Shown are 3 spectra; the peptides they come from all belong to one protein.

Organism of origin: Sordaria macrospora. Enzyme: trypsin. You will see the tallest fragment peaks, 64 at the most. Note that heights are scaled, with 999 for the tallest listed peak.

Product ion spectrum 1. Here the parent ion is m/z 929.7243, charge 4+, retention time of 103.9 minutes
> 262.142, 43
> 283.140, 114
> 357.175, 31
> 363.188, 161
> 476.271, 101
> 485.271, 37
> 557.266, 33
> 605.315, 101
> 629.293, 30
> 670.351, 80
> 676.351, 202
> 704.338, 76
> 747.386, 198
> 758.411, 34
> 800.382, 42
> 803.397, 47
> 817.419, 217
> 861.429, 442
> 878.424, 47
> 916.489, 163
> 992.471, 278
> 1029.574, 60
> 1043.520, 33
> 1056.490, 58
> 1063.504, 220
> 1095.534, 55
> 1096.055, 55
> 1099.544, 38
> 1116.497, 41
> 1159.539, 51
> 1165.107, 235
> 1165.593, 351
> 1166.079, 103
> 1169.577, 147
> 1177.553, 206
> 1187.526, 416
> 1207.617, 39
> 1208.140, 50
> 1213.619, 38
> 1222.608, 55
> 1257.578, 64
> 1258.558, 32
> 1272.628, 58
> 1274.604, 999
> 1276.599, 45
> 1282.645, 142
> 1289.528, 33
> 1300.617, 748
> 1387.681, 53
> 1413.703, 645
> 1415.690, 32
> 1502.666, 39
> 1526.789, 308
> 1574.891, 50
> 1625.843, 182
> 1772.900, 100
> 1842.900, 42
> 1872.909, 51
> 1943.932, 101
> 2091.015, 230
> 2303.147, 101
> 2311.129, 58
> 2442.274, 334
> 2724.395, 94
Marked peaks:
ion	m/z
y2	262.14
int PNA	283.14
int LNE	357.18
y3	363.19
y4	476.27
int KQDL	485.27
y5	605.32
y12-NH3++	629.29
y6	676.35
y7	747.39
y8	861.43
y9	992.47
y10	1063.50
y20++	1095.53
b9	1116.50
y11-H2O	1159.54
b20++	1165.11
y11	1177.55
b10	1187.53
y12-NH3	1257.58
a11	1272.63
y12	1274.60
b11	1300.62
y13	1387.68
b12	1413.70
b13	1526.79
b14	1625.84
b15	1772.90
y17	1872.91
y18	1943.93
y19	2091.02
y21	2303.15
b21	2442.27
b24	2724.40
What it could be:
1) MLNEDELRDALLLVFANKQDLPNAMNAAEITDK - very high

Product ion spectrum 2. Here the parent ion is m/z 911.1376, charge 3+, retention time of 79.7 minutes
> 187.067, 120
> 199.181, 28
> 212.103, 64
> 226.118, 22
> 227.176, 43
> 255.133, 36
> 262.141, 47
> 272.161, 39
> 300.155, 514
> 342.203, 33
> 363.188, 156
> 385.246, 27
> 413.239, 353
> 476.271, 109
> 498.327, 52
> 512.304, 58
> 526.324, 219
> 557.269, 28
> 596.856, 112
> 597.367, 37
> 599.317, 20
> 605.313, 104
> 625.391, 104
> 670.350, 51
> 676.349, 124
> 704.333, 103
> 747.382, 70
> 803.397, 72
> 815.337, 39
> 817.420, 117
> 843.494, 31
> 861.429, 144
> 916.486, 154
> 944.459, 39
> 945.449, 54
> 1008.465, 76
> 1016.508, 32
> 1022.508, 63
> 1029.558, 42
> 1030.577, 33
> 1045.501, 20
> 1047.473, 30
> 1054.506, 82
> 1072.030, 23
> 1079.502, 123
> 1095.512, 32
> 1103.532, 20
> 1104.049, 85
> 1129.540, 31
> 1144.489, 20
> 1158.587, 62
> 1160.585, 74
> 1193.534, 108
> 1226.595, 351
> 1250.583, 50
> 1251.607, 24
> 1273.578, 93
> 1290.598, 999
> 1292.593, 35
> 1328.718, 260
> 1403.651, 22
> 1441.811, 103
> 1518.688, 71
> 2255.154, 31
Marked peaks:
ion	m/z
int LL-CO	199.18
int PN	212.10
int LL	227.18
y2	262.14
a3	272.16
b3	300.16
y3	363.19
a4	385.25
b4	413.24
y4	476.27
a5	498.33
b5	526.32
y5	605.31
b6	625.39
y6	676.35
y7	747.38
b8	843.49
y8	861.43
y9	1008.47
y19-NH3++	1045.50
y10	1079.50
y20++	1103.53
y11-CH4SO	1129.54
y11	1193.53
y12-CH4SO	1226.60
y12-NH3	1273.58
y12	1290.60
b12	1328.72
b13	1441.81
y21-CH4SO	2255.15
What it could be:
1) DALLLVFANKQDLPNAM(+15.99)NAAEITDK - very high

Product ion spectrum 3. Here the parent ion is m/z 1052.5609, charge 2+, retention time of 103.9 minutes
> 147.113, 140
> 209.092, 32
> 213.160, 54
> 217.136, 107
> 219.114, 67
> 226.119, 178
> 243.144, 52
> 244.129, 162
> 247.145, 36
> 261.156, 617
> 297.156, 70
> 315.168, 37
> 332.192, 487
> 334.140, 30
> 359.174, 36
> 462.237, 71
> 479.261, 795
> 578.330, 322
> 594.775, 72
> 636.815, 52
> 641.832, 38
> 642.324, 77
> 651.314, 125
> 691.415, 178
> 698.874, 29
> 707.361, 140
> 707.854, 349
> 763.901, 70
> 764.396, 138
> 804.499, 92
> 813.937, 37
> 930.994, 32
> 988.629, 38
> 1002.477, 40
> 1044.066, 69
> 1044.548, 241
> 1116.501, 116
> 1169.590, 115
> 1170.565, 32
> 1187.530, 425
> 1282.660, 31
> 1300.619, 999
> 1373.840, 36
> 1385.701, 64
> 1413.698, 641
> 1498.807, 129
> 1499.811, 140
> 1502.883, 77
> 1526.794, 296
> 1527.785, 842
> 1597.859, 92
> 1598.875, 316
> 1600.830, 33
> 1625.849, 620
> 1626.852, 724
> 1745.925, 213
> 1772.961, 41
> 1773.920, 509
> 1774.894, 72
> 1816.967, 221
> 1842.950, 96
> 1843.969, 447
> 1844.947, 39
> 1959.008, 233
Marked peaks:
ion	m/z
y1	147.11
int LV	213.16
a2	217.14
int FA	219.11
y2-H2O	243.14
y2-NH3	244.13
int VF	247.15
y2	261.16
y3-NH3	315.17
y3	332.19
b3	359.17
y4-NH3	462.24
y4	479.26
y5	578.33
y6	691.42
b12++	707.36
b13++	763.90
y7	804.50
y9	988.63
b9	1116.50
b10	1187.53
b11	1300.62
a12	1385.70
b12	1413.70
b13	1526.79
a14	1597.86
y14-H2O	1598.88
b14	1625.85
b14 isotope	1626.85
y15	1745.93
y16-NH3	1842.95
b16	1843.97
What it could be:
1) MLNEDELRDALLLVFANK - very high

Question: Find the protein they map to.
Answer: ADP-ribosylation factor (SMACR_01609, A0A8S9A3R3).

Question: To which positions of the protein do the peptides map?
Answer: MLNEDELRDALLLVFANK (113-130), MLNEDELRDALLLVFANKQDLPNAMNAAEITDK (113-145), DALLLVFANKQDLPNAMNAAEITDK (121-145).

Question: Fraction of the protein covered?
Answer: Residues covered: 33; residues in the protein: 185; coverage: 18%.